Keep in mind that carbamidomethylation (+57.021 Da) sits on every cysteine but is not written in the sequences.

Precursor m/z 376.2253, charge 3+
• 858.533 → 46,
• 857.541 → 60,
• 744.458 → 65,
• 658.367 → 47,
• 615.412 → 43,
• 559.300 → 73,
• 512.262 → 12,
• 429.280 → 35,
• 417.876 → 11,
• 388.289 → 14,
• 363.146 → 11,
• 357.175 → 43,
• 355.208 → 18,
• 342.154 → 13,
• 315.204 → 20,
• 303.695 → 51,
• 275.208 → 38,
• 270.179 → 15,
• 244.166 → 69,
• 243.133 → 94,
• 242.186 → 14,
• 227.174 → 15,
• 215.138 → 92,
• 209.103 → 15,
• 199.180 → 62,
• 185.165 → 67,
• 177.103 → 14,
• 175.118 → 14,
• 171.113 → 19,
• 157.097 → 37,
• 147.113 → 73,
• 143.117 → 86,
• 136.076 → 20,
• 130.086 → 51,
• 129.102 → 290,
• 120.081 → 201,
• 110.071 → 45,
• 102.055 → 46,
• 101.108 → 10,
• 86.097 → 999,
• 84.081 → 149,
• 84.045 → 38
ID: ILELVGFHAK [very high, 99%]
Modifications: none
Monoisotopic mass: 1125.6546 Da
Explained intensity: 73%
Bonds covered: 5 of 9
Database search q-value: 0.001
Protein: ATP-dependent Clp protease ATP-binding subunit (IGS65_006955, A0AAX1K1P5)
Observed mass: 1125.654 Da
Fragment assignments:
m/z 84.045: Imm-E-H2O
m/z 84.081: Imm-K-NH3
m/z 86.097: Imm-L/I
m/z 101.108: Imm-K
m/z 102.055: Imm-E
m/z 110.071: Imm-H
m/z 120.081: Imm-F
m/z 129.102: y1-H2O
m/z 130.086: y1-NH3
m/z 147.113: y1
m/z 157.097: internal VG
m/z 199.180: a2
m/z 209.103: internal HA
m/z 227.174: b2
m/z 243.133: y4-NH3(2+)
m/z 342.154: internal GFH
m/z 355.208: y3
m/z 559.300: y5
m/z 658.367: y6
Probably co-isolated: IGVIENLLKK [z=3] - b2 171.113, b3 270.179, y2 275.208, y3 388.289, y6 744.458, y7 857.541

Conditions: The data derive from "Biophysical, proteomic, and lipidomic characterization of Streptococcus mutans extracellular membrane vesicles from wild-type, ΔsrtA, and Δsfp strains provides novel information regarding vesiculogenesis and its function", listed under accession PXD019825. The sample under study is from Streptococcus mutans serotype C. Sample details: material: cytoplasmic membrane; medium: Terleckyj defined medium; genotype: srtA deletion. The sample was digested using trypsin. Which instrument? Q Exactive HF.